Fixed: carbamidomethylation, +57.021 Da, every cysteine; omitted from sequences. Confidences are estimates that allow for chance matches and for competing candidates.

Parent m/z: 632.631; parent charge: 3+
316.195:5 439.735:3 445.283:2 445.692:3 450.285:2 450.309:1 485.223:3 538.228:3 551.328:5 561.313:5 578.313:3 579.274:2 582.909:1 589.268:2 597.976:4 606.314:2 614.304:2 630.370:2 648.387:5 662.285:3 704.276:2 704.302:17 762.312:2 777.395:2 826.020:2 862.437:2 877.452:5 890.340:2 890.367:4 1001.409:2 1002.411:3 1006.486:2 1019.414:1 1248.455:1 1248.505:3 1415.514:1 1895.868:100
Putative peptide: [Gln->pyro-Glu]-QRYASDWENDPTFKR, probability 99%
Modifications: cyclisation to pyroglutamate on the N-terminus
Elemental formula: C84H118N24O27
Calculated monoisotopic mass: 1894.8598 Da
Backbone bonds with an ion: 7 of 14
From protein: NADH:ubiquinone oxidoreductase subunit 8 (CHLRE_12g496750v5, Q6V9B1)
Position in protein: 50-64
Organism: Chlamydomonas reinhardtii
Precursor neutral mass: 1894.871 Da
Residues the ladder does not order: Q1-S5, N9-D10, F13-R15
Ions assigned: b7++ 445.692; y3 450.285; b4-NH3 485.223; y4 551.328; b5 589.268; y5-H2O 630.370; y5 648.387; b6 704.302; y7 877.452; b7 890.367; b8-H2O 1001.409; b8-NH3 1002.411; y8 1006.486; b8 1019.414; b10 1248.505; precursor 1895.868

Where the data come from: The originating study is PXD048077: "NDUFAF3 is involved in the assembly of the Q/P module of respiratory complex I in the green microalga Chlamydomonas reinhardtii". The sample comes from Chlamydomonas reinhardtii. Sample details: material: purified mitochondria; extract: immunoprecipitation eluate. Protein digestion was performed with trypsin. MS/MS acquired on Q Exactive.